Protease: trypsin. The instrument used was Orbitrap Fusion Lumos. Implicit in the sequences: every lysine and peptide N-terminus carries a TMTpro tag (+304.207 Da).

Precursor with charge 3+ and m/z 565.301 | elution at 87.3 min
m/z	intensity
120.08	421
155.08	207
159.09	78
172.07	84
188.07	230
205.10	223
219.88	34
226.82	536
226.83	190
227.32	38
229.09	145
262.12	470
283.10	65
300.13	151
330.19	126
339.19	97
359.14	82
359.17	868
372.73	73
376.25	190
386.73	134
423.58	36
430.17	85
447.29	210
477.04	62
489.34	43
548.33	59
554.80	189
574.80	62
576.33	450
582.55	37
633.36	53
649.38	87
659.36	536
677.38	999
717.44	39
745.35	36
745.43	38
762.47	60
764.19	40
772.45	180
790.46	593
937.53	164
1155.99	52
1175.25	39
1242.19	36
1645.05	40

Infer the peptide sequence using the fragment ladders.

Taking the precursor at m/z 565.301 with its charge of 3+, we get a neutral mass of 1692.881 Da.

y series read C-terminus first; origin at water plus a proton (19.018):
y1 205.10: +186.08 = W
y2 262.12: +57.02 = G
y3 359.17: +97.05 = P
Whole peptide (MH+) minus the last y ion: 1334.72 = a stretch that the mass alone does not identify

Series: b; read from: N-terminus; start: a proton (1.007):
b1 376.25: +375.24 = A with the terminal +304.21
b2 447.29: +71.04 = A
b3 576.33: +129.04 = E
b4 677.38: +101.05 = T
b5 790.46: +113.08 = L/I
b6 937.53: +147.07 = F

b 937.53 plus y 359.17 differs from the neutral mass plus two protons by 398.20 = a stretch that the mass alone does not identify

That gives AAETLF(398.20 Da)PGW; these steps do not settle the rest. I and L are not distinguished.

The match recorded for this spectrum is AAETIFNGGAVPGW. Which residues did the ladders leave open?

398.20: NGGAV, 398.191 by calculation
The whole peptide comes to 1692.880 Da, against 1692.881 measured.

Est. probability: 99%
Matched peaks: b4+ (677.38), y3+ (359.17), b5+ (790.46), b4-H2O+ (659.36), y2+ (262.12), b3+ (576.33), immonium F (120.08), y1+ (205.10), b2+ (447.29), int PG (155.08), b1+ (376.25), b5-H2O+ (772.45), b6+ (937.53), int NGGA (300.13), int NGG (229.09), a4+ (649.38), int NG (172.07), immonium W (159.09), a5+ (762.47), a3+ (548.33)